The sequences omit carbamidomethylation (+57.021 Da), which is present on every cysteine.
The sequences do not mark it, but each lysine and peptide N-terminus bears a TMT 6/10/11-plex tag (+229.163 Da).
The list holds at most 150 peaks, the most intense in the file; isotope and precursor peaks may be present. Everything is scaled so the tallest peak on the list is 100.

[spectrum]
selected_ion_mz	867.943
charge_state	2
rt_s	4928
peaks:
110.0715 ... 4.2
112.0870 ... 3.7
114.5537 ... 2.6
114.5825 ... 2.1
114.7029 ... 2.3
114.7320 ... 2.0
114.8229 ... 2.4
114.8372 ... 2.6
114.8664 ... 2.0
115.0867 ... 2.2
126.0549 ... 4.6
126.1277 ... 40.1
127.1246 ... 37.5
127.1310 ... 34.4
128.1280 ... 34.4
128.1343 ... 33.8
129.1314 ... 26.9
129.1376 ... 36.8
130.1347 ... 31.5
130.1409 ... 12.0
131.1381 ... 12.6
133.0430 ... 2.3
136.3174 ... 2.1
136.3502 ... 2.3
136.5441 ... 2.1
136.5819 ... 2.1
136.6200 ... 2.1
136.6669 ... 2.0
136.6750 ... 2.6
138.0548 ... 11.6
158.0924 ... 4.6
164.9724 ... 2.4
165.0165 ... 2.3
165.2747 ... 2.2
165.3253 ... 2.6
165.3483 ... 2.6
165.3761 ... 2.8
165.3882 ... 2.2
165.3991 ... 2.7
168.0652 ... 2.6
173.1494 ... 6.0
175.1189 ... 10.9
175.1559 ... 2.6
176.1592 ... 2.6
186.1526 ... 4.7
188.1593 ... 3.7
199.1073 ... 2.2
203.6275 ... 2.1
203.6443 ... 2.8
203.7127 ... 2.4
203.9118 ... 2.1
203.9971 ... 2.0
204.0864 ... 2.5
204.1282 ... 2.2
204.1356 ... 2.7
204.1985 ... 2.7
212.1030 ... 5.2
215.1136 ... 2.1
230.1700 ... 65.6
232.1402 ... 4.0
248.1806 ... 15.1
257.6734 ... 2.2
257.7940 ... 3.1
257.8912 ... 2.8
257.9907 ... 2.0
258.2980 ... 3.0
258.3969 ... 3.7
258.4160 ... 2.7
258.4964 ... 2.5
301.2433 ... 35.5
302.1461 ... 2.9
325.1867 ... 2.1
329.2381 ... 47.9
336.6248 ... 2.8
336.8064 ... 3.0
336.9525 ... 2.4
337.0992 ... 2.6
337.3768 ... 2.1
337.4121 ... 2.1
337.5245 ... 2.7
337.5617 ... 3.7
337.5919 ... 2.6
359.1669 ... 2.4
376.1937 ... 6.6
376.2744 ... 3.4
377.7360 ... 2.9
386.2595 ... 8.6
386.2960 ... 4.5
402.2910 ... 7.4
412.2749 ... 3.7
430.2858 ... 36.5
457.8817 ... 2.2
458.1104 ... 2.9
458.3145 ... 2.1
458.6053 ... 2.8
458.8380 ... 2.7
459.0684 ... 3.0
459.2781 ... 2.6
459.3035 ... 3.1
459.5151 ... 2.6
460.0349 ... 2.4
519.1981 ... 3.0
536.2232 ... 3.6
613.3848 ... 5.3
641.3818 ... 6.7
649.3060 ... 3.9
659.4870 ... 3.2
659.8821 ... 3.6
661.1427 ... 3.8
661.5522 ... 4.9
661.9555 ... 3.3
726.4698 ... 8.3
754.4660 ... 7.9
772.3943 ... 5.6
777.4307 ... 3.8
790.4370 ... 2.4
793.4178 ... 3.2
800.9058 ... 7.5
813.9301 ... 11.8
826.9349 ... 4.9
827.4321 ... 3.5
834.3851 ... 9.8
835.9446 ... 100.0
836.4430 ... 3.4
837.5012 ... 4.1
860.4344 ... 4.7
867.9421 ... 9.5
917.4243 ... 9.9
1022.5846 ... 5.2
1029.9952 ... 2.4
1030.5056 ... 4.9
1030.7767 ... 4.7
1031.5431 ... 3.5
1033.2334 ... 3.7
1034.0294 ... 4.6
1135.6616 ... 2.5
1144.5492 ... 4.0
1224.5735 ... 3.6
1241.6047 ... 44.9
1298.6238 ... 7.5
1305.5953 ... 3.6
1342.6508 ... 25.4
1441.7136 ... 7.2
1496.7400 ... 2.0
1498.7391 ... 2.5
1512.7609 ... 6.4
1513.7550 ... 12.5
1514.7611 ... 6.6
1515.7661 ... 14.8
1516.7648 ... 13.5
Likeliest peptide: VTPNLM(ox)GQLCGSGR
Conf.: near certain, 99%
Alternatives: none
Calculated mass: 1733.8756 Da; Bonds covered: 10 of 13; Order not fixed by the main ion series: P3-N4, G7-Q8, G11-S12
Marked peaks:
112.0870  imm(R-NH3)
126.1277  reporter ion
127.1246  reporter ion
127.1310  reporter ion
128.1280  reporter ion
128.1343  reporter ion
129.1314  reporter ion
129.1376  reporter ion
130.1347  reporter ion
130.1409  reporter ion
131.1381  reporter ion
133.0430  imm(C(cam))
158.0924  y1-NH3
175.1189  y1
215.1136  y2-NH3
230.1700  cleaved tag
232.1402  y2
301.2433  a1
302.1461  y3-NH3
325.1867  int PNL
329.2381  b1
359.1669  y4-NH3
376.1937  y4
402.2910  a2
412.2749  b2-H2O
430.2858  b2
519.1981  y5-NH3
536.2232  y5
613.3848  a4
641.3818  b4
649.3060  y6
726.4698  a5
754.4660  b5
834.3851  y8
835.9446  p-CH4SO++
836.4430  p-CH4SO++ isotope
837.5012  b6-CH4SO
867.9421  p++
917.4243  y9-CH4SO
1022.5846  b8-CH4SO
1030.5056  y10-CH4SO
1135.6616  b9-CH4SO
1144.5492  y11-CH4SO
1241.6047  y12-CH4SO
1305.5953  y12
1342.6508  y13-CH4SO

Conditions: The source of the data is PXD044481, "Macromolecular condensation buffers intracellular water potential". The sample comes from Mus musculus. Sample conditions: material: primary lung fibroblasts; tmt channels: control, hypoosmotic, hyperosmotic, low temperature, high temperature (duplicates) mixed in one run. The digesting enzyme was trypsin. Setup: Q Exactive, HCD.